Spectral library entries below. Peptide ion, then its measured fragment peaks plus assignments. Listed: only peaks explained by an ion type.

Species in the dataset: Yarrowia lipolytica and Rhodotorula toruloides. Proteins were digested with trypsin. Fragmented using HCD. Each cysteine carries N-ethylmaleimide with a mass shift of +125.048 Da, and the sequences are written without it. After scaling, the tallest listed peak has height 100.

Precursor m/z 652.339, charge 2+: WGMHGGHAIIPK
110.071 4 immonium H
129.102 11 y1-18
130.086 2 y1-17
147.112 8 y1
226.155 12 y2-18
244.108 3 b2
244.165 100 y2
357.249 9 y3
417.676 13 b8^2
465.269 9 y9^2
474.220 14 b9^2
512.209 4 b4
559.304 7 y11^2
643.340 8 parent-18^2
643.828 8 parent-17^2
763.312 3 b7
792.468 11 y8
834.346 16 b8
919.438 4 a9
929.528 4 y9
947.429 35 b9
1032.525 6 a10
1060.512 92 b10
P(correct): 0.99